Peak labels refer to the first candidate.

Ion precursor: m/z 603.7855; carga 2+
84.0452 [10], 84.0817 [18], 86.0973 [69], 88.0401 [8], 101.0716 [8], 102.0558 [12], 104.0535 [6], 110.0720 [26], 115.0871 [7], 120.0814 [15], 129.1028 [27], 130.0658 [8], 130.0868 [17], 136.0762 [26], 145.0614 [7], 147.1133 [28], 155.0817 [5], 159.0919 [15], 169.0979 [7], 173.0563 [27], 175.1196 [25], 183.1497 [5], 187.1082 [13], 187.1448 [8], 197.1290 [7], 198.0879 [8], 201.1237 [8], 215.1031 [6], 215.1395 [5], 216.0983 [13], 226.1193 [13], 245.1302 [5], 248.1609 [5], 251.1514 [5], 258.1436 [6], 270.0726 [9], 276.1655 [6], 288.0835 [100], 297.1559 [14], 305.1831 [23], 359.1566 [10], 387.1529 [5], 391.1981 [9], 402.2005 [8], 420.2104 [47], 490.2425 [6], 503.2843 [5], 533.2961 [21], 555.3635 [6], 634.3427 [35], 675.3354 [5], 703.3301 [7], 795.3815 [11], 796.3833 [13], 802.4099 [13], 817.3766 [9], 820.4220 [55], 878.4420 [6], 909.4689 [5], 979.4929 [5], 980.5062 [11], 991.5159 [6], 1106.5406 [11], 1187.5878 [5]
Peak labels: 147.1133 y1; 248.1609 y2; 305.1831 y3; 420.2104 y4; 533.2961 y5; 634.3427 y6; 820.4220 y7; 173.0563 b2; 288.0835 b3; 387.1529 b4; 129.1028 y1-H2O; 130.0868 y1-NH3; 402.2005 y4-H2O; 258.1436 y5-H2O++; 802.4099 y7-H2O; 270.0726 b3-H2O; 88.0401 a1; 145.0614 a2; 359.1566 a4; 187.1082 internal DV-CO; 187.1448 internal TL-CO; 197.1290 internal TL-H2O; 215.1031 internal DV; 215.1395 internal TL; 84.0817 immonium K-NH3; 86.0973 immonium L/I; 159.0919 immonium W
Best match: DGDVWTLN[Deamidated]GTK - high
Theoretical neutral mass: 1205.5564 Da
Intensity explained: 63%
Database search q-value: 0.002
Taxon: Streptomyces rimosus
Observed mass: 1205.556 Da
Residues whose order the peaks leave open: D1-G2

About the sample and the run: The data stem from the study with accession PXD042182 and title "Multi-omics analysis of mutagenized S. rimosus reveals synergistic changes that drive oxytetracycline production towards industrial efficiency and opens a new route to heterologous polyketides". Species sampled: Streptomyces rimosus subsp. rimosus. Experimental condition: material: cells. Enzyme: trypsin. Measurements were performed with Q Exactive HF as the instrument. Note that fragments of known charge are reported as if singly charged.